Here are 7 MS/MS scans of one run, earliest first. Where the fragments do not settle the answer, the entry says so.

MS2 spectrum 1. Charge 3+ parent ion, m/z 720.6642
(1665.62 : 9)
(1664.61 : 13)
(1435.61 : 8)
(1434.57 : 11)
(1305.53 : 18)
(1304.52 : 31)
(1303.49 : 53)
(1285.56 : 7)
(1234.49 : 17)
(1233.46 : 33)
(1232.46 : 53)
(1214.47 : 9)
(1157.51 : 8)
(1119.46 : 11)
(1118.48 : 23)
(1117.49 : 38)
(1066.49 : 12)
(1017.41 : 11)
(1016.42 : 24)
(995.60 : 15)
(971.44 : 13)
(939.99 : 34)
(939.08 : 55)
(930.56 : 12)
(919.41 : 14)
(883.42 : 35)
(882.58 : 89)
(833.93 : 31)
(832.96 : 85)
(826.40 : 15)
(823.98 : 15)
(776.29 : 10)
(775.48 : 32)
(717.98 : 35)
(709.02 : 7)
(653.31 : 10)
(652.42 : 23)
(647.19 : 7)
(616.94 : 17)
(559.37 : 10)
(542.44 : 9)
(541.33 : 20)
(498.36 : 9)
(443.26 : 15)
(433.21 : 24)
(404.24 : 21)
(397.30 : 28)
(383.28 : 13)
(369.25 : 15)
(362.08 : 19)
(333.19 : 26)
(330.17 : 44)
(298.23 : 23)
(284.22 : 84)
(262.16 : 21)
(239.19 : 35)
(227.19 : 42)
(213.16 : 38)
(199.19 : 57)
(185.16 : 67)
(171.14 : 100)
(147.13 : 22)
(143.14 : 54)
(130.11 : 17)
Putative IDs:
  VAILVDD[-18.0106]M[+15.9949]ADTCGTICHAADK - 0.30
  VAILVD[-18.0106]DM[+15.9949]ADTCGTICHAADK - 0.05
These differ only in where the modification sits.
Measured neutral mass: 2158.971 Da
Peaks accounted for, taking the likeliest candidate: y1 = 147.13, y2 = 262.16, y3 = 333.19, y4 = 404.24, y5 = 541.33, y15++ = 775.48, y16 = 1664.61, y16++ = 832.96, y17++ = 882.58, y18++ = 939.08, y19++ = 995.60, b2 = 171.14, b3 = 284.22, b4 = 397.30, y1-NH3 = 130.11, y14-H2O = 1434.57, y16-H2O++ = 823.98, b13-NH3 = 1285.56, a2 = 143.14, a4 = 369.25, y5 isotope = 542.44, y16 isotope = 1665.62

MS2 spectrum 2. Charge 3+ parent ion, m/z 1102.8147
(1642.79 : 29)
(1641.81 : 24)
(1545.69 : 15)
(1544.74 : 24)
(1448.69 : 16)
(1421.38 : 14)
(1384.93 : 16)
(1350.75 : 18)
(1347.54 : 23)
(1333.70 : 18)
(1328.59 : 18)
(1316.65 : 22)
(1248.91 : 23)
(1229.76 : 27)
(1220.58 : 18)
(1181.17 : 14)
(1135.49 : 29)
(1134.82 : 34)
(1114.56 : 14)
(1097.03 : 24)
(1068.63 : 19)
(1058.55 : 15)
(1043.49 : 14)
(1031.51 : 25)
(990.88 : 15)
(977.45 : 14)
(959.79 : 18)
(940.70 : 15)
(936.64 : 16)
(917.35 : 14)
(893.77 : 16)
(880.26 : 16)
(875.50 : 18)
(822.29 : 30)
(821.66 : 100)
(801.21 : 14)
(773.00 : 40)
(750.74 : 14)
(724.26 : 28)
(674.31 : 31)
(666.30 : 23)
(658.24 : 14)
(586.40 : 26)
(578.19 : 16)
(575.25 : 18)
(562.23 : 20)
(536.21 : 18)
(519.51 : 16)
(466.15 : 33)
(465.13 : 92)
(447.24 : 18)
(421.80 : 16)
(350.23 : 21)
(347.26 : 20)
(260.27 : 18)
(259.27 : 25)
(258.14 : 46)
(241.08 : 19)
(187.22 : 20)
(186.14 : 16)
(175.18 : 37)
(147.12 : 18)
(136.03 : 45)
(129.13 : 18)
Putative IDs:
  SGGGGGGNNNGGCCGGASGPAGGGGGGGPRTASRSTSPTR isolated at M+2 - 0.65
  SGGGGGGNNN[+0.9840]GGCCGGASGPAGGGGGGGPRTASRSTSPTR isolated at M+1 - 0.10
Either deamidation, or the instrument picked a heavier isotope.
Measured neutral mass: 3305.422 Da (M+2 peak)
Peaks accounted for, taking the likeliest candidate: y1 = 175.18, y12 = 1316.65, y16 = 1544.74, y20++ = 893.77, b9 = 658.24, b19 = 1421.38, b29++ = 1043.49, y2-H2O = 258.14, y18-NH3 = 1641.81, y29-H2O++ = 1229.76, b4-H2O = 241.08, b18-NH3 = 1347.54, b20-H2O++ = 750.74, y3++ or b6++ = 187.22, y27+++ or y16++ = 773.00, y16 isotope = 1545.69, y18-NH3 isotope = 1642.79

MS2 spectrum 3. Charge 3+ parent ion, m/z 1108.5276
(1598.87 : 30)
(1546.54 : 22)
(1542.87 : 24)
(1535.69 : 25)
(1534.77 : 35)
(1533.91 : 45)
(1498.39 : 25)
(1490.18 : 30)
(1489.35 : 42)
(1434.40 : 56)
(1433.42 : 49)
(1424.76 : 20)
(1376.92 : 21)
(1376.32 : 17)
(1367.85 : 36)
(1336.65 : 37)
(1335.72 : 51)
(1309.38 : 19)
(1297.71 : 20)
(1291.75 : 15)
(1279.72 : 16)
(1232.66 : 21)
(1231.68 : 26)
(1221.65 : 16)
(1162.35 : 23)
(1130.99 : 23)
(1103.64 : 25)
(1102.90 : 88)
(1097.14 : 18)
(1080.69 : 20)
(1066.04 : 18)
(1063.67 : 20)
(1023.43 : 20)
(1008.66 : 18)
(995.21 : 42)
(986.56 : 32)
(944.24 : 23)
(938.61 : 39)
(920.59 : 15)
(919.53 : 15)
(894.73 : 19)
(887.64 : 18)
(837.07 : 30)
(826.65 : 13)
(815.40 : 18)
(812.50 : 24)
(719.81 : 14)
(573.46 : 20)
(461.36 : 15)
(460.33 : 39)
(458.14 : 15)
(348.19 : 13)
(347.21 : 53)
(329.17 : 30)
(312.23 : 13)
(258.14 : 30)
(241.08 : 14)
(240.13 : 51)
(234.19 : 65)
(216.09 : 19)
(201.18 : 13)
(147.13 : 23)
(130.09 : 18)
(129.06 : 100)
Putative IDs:
  KESE[-18.0106]SCDCLQGFQLTHSLGGGTGSGMGTLLISK - 0.10
  KESESCD[-18.0106]CLQGFQLTHSLGGGTGSGMGTLLISK - 0.10
  KES[-18.0106]ESCDCLQGFQLTHSLGGGTGSGMGTLLISK - 0.10
  KESES[-18.0106]CDCLQGFQLTHSLGGGTGSGMGTLLISK - 0.05
These differ only in where the modification sits.
Measured neutral mass: 3322.561 Da
Peaks accounted for, taking the likeliest candidate: y1 = 147.13, y2 = 234.19, y3 = 347.21, y4 = 460.33, y5 = 573.46, y9 = 919.53, y11 = 1063.67, y13 = 1221.65, y15 = 1335.72, y18++ = 837.07, y19++ = 887.64, y20++ = 944.24, y29++ = 1434.40, y31++ = 1533.91, y32+++ = 1066.04, b2 = 258.14, b11 = 1162.35, b12 = 1309.38, b15++ = 826.65, b16++ = 894.73, b17++ = 938.61, b18++ = 995.21, b19++ = 1023.43, b21++ = 1080.69, b22++ = 1130.99, b25++ = 1231.68, b28++ = 1376.32, b30++ = 1489.35, y1-H2O = 129.06, y2-H2O = 216.09, b2-H2O = 240.13, precursor-H2O+++ = 1102.90, y4 isotope = 461.36, y15 isotope = 1336.65

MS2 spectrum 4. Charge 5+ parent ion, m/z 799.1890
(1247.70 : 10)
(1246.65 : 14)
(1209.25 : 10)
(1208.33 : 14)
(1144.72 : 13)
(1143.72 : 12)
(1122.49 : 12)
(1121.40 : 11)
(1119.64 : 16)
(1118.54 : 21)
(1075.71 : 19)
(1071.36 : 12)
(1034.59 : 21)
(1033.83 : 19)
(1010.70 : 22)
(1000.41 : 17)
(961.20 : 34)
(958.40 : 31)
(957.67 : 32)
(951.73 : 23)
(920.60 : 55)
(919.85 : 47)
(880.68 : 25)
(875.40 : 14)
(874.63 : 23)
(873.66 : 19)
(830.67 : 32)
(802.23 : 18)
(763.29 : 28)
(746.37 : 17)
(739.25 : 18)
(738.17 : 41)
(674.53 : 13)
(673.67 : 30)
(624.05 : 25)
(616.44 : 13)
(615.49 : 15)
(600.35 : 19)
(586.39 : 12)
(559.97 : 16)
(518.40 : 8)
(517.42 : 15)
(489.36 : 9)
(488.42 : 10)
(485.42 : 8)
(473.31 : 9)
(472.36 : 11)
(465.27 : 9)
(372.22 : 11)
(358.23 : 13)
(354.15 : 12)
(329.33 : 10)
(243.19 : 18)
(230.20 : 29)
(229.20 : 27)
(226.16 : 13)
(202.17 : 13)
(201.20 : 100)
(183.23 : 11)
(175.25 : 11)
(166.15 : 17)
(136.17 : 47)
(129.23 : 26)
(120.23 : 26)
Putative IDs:
  DIENQYETQITQIEHEVSSSGQEVQSSAKEVTQLR isolated at M+1 - 0.65
  DIENQYETQITQIEHEVSSSGQEVQ(+0.98)SSAKEVTQLR - 0.05
  DIENQYETQITQIEHEVSSSGQ(+0.98)EVQSSAKEVTQLR - 0.05
Measured neutral mass: 3990.909 Da (M+1 peak)
Peaks accounted for, taking the likeliest candidate: y1 = 175.25, y4 = 517.42, y7 = 873.66, y10 = 1118.54, y10++ = 559.97, y11 = 1246.65, y11++ = 624.05, y12++ = 673.67, y13++ = 738.17, y14++ = 802.23, y15++ = 830.67, y18++ = 961.20, y19++ = 1010.70, y21++ = 1143.72, y22++ = 1208.33, y25+++ = 919.85, y26+++ = 957.67, y27+++ = 1000.41, b2 = 229.20, b3 = 358.23, b4 = 472.36, b5 = 600.35, b6 = 763.29, b9 = 1121.40, b6-NH3 = 746.37, a2 = 201.20, immonium Y = 136.17, y10 isotope = 1119.64, y11 isotope = 1247.70

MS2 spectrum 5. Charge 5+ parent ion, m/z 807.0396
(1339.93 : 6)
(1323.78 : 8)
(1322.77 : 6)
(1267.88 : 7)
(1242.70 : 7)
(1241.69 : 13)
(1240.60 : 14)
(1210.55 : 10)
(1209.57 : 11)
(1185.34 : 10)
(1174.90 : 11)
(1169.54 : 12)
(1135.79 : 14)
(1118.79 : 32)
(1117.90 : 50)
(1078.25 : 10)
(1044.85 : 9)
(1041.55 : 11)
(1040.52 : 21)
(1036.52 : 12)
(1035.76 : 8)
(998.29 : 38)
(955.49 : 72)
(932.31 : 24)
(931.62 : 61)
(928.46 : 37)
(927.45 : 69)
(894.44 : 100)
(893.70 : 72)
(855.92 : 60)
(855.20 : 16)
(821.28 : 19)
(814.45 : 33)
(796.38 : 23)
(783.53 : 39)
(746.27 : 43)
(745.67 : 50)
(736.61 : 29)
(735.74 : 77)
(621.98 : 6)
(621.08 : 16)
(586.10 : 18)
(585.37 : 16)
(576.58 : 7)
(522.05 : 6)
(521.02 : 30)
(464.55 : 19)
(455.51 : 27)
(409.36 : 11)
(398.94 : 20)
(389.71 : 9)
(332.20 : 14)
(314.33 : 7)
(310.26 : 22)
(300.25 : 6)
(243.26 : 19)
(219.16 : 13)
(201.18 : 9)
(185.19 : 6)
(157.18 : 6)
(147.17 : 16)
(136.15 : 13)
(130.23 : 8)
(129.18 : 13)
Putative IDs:
  KD[-18.0106]GNASGTTLLEALDCILPPTRPTDKPLRLPLQDVYK - 0.10
  KDGNAS[-18.0106]GTTLLEALDCILPPTRPTDKPLRLPLQDVYK - 0.10
  KDGNASGT[-18.0106]TLLEALDCILPPTRPTDKPLRLPLQDVYK - 0.10
  KDGNASGTT[-18.0106]LLEALDCILPPTRPTDKPLRLPLQDVYK - 0.10
These differ only in where the modification sits.
Measured neutral mass: 4030.162 Da
Peaks accounted for, taking the likeliest candidate: y1 = 147.17, y2 = 310.26, y3 = 409.36, y12++ = 735.74, y19++ = 1117.90, y19+++ = 745.67, y20+++ = 783.53, y23++ = 1339.93, y23+++ = 893.70, y24+++ = 931.62, y26+++ = 998.29, y27+++ = 1035.76, b9 = 814.45, b10 = 927.45, b10++ = 464.55, b11 = 1040.52, b11++ = 521.02, b12 = 1169.54, b12++ = 585.37, b13 = 1240.60, b13++ = 621.08, y1-H2O = 129.18, y11-H2O = 1323.78, b9-H2O = 796.38, y22+++ or b25+++ = 855.20, immonium Y = 136.15, b10 isotope = 928.46, b11 isotope = 1041.55, b13 isotope = 1241.69

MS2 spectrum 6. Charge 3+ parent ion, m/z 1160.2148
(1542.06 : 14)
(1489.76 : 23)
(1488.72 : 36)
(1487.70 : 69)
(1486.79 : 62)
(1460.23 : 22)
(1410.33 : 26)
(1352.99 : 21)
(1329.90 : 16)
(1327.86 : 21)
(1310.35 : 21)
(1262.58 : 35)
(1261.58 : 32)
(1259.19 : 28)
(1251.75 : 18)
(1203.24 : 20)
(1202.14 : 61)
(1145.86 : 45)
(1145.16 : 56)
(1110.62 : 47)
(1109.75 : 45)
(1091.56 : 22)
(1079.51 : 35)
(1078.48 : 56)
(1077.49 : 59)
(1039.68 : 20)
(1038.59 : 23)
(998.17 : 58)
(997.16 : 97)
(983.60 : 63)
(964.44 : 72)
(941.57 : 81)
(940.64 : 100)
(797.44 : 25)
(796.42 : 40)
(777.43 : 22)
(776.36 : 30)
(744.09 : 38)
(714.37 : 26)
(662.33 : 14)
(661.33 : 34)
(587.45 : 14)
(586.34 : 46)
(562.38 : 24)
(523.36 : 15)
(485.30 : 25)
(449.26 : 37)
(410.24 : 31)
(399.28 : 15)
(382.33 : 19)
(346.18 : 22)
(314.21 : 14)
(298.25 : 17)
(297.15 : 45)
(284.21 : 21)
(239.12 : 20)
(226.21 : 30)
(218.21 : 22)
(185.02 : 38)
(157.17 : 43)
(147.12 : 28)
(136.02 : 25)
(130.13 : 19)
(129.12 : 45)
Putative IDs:
  AIVDCGFEHPSEVQHECIPQAILGM[+15.9949]D[-18.0106]VLCQAK - 0.30
Measured neutral mass: 3477.623 Da
Peaks accounted for: y1 = 147.12, y2 = 218.21, y3 = 346.18, y4 = 449.26, y5 = 562.38, y6 = 661.33, b2 = 185.02, b3 = 284.21, b4 = 399.28, b20++ = 1110.62, b21++ = 1145.86, b23++ = 1259.19, y1-H2O = 129.12, a2 = 157.17, y6 isotope = 662.33

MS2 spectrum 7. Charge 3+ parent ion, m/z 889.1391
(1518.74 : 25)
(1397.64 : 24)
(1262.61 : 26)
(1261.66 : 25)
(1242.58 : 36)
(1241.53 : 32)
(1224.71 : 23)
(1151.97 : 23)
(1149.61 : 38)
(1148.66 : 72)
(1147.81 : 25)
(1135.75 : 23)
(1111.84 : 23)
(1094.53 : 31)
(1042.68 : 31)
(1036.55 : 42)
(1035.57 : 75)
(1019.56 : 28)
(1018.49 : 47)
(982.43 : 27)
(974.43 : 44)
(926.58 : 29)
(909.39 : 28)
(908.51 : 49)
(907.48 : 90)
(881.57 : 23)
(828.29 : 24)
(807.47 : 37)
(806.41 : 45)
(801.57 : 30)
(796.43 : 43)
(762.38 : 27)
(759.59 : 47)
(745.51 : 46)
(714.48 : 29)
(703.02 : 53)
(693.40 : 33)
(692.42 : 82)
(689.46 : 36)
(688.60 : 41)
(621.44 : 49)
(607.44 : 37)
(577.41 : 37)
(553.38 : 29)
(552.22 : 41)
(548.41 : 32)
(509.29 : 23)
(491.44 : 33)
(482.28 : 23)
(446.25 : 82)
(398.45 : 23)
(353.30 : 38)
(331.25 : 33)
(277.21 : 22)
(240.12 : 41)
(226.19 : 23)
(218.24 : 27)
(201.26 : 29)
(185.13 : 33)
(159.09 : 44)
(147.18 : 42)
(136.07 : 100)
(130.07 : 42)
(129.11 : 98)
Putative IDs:
  E(-18.01)KLEAYQHLFYLLQTNPTYLAK - 0.80
  EKLE(-18.01)AYQHLFYLLQTNPTYLAK - 0.10
These differ only in where the modification sits.
Organism: Homo sapiens
Measured neutral mass: 2664.395 Da
Peaks accounted for, taking the likeliest candidate: y1 = 147.18, y2 = 218.24, y3 = 331.25, y6 = 692.42, y7 = 806.41, y8 = 907.48, y9 = 1035.57, y10 = 1148.66, y11 = 1261.66, b2 = 240.12, b3 = 353.30, b4 = 482.28, b5++ = 277.21, b8++ = 491.44, b9 = 1094.53, b10 = 1241.53, b10++ = 621.44, b11++ = 703.02, b12++ = 759.59, y1-H2O = 129.11, b20++ or b10-NH3 = 1224.71, immonium Y = 136.07, y6 isotope = 693.40, y8 isotope = 908.51, y9 isotope = 1036.55, y10 isotope = 1149.61

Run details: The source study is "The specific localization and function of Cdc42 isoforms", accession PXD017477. The sample was sourced from Homo sapiens. Sample conditions: strain: HEK; material: cell lysate; extract: GFP-Trap immunoprecipitation, on-bead trypsin/LysC digest; time: 2 days after transfection. Proteolysis: trypsin. MS/MS on Orbitrap Fusion, fragmentation by HCD. Low-resolution MS/MS; allow 0.5 m/z on fragment masses.